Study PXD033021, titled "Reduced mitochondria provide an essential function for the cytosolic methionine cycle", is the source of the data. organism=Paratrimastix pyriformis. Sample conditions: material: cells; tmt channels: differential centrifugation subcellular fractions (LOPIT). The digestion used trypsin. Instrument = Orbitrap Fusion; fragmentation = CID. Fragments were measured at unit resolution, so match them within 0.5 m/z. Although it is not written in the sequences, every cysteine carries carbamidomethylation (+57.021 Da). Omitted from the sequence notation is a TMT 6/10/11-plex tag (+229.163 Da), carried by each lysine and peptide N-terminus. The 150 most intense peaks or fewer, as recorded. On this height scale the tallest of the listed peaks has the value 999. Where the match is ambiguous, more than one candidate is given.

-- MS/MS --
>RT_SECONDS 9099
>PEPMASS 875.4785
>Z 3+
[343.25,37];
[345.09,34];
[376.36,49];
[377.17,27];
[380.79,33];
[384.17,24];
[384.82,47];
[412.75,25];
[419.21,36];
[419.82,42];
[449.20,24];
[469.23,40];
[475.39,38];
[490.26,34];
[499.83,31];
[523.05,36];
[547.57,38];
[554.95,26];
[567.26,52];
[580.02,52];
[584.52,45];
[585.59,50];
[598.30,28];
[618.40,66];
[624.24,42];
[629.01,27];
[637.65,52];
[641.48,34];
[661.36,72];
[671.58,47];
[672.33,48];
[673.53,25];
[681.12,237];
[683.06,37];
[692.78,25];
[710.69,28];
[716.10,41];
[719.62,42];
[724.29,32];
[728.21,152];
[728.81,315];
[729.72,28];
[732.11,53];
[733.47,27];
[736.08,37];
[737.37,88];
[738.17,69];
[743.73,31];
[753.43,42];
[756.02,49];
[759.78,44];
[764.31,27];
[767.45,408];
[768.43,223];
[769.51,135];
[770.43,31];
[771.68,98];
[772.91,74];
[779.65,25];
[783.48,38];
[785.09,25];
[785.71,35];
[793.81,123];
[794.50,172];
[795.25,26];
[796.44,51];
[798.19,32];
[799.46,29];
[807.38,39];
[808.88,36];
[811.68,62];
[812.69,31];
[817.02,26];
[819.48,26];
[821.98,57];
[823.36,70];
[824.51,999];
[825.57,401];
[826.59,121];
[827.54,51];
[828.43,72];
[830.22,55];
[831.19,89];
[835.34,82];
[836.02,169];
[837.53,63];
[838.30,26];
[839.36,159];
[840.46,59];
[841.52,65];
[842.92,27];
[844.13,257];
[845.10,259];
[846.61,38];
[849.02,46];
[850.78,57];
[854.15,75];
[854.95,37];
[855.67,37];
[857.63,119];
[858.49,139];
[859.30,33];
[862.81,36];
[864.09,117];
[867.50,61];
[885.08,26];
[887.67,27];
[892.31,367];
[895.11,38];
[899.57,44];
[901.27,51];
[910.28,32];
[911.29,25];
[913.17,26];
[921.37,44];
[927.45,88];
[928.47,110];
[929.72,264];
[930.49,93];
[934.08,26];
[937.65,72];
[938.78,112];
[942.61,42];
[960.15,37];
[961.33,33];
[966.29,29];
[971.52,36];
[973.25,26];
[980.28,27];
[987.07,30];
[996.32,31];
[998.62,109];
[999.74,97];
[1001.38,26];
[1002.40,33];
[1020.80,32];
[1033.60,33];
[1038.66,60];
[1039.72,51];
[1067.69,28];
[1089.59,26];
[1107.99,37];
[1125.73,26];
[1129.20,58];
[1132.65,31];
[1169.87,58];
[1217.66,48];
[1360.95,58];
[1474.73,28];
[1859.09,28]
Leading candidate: IAGLNASAACDSLLTLGPFM[Oxidation]K
How sure: confident
Chemical formula: C110[13C]8H196N26[15N]2O34S2
Monoisotopic mass: 2623.4119 Da
Intensity explained: 39%
Cleavages seen: 12 of 20
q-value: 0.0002
Measured neutral mass: 2623.414 Da
Order taken from the database: A2-L4, N5-A6, S7-A8, C10-S12, P18-M20
Marked peaks: 376.36 y(1) +K | 767.45 y(4) +PFM[Oxidation] | 824.51 y(5) +G | 937.65 y(6) +L | 1038.66 y(7) +T | 928.47 y(15)++ | 343.25 b(1) +I | 584.52 b(4) +AGL | 927.45 b(8) | 998.62 b(9) +A | 681.12 b(12)++ +CDS | 737.37 b(13)++ +L | 793.81 b(14)++ +L | 929.72 b(17)++ +TLG | 839.36 b(7)-NH3 | 728.81 b(13)-H2O++ | 835.34 b(15)-H2O++ | 892.31 b(16)-H2O++ | 768.43 y(4) isotope | 825.57 y(5) isotope | 840.46 b(7)-NH3 isotope